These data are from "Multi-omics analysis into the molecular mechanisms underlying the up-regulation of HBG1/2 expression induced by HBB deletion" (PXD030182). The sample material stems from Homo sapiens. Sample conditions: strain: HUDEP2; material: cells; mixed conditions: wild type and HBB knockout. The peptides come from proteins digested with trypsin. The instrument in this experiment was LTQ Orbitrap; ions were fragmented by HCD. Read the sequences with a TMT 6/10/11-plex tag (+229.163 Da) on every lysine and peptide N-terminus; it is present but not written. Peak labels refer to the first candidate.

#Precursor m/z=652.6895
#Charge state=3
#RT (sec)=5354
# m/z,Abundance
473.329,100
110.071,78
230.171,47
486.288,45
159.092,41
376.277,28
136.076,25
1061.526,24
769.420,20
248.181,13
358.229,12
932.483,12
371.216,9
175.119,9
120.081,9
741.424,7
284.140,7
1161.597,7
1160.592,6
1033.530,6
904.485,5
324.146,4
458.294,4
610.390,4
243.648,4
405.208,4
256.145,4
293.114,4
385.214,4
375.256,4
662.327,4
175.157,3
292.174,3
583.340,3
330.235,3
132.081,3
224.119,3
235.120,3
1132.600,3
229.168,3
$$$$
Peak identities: [(376.277, "y1"), (473.329, "y2"), (610.390, "y3"), (358.229, "b1"), (486.288, "b2"), (583.340, "b3"), (769.420, "b4"), (932.483, "b5"), (1061.526, "b6"), (1160.592, "b7"), (330.235, "a1"), (458.294, "a2"), (741.424, "a4"), (904.485, "a5"), (1033.530, "a6"), (1132.600, "a7"), (235.120, "int. HP"), (256.145, "int. PW-CO"), (284.140, "int. PW"), (293.114, "int. YE"), (324.146, "int. WH"), (110.071, "immonium H"), (136.076, "immonium Y"), (159.092, "immonium W"), (230.171, "whole tag"), (1161.597, "b7 isotope")]
Match: QQPWYEVWHPK (0.99)
Modifications: only the fixed ones
Chemical formula: C89[13C]8H136N20[15N]2O21
Calculated monoisotopic mass: 1955.0459 Da
Matched intensity: 87%
Cleavages seen: 10 of 10
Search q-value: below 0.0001
Observed mass: 1955.047 Da
Order taken from the database: none